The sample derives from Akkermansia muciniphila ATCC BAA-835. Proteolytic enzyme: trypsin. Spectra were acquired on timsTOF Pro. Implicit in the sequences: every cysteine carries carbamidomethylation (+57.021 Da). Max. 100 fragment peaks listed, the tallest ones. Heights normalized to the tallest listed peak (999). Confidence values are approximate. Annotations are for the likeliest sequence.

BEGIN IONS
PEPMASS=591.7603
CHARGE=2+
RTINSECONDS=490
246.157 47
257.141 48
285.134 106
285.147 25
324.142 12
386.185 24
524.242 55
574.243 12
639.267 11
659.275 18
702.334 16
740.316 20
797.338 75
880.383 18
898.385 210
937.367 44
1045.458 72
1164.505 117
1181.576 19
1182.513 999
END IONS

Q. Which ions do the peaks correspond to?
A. y2 +AR at 246.157, y4 +YD at 524.242, y5 +D at 639.267, y6 +T at 740.316, y7 +G at 797.338, y8 +T at 898.385, y9 +F at 1045.458, b2 +HF at 285.134, b3 +T at 386.185, b6 +GTD at 659.275, b8 +YD at 937.367, y8-H2O at 880.383, a2 at 257.141, precursor at 1182.513

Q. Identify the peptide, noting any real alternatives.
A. HFTGTDYDAR - very high

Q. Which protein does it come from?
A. Alpha amylase catalytic region (Amuc_1812, B2UN19), residues 158 to 167.

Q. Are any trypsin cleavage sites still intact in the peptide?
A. No missed sites.

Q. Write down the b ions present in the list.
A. b2, b3, b6 and b8.